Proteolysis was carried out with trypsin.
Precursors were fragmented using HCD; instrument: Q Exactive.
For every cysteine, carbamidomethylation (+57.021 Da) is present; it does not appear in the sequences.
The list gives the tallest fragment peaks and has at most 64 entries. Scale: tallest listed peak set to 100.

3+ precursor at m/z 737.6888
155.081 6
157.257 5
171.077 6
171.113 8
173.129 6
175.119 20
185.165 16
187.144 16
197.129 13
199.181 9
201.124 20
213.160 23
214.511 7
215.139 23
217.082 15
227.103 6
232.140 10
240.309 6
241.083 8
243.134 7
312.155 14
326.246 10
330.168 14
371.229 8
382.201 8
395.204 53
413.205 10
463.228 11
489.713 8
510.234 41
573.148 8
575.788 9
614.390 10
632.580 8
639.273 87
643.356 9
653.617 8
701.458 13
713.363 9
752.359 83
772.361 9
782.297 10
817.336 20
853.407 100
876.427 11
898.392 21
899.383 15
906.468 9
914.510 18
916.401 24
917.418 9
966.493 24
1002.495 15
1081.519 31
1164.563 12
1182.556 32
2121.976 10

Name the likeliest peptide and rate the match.
1. GGSDNDASLVITDLTLEDYGR	high

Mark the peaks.
173.129 internal-SL-CO; 175.119 y_1; 185.165 internal-LV-CO; 187.144 internal-IT-CO; 197.129 internal-IT-H2O; 201.124 internal-SL; 213.160 internal-LV; 215.139 internal-IT; 217.082 internal-TD; 232.140 y_2; 243.134 internal-LE; 312.155 internal-ITD-H2O; 326.246 internal-LVI; 330.168 internal-ITD; 371.229 internal-ASLV; 395.204 y_3; 510.234 y_4; 639.273 y_5; 752.359 y_6; 817.336 b_9; 853.407 y_7; 898.392 b_10-H2O; 899.383 b_10-NH3; 916.401 b_10; 966.493 y_8; 1081.519 y_9; 1164.563 y_10-H2O; 1182.556 y_10

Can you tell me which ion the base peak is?
m/z 853.407 is due to y_7, that is, the last 7 residues (TLEDYGR), charge 1+.

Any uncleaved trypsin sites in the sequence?
No site was missed.

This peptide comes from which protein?
Hyaluronan and proteoglycan link protein 1 (Hapln1, Q9QUP5), residues 118 to 138.

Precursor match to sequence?
Computed m/z 737.6852, giving +4.8 ppm error.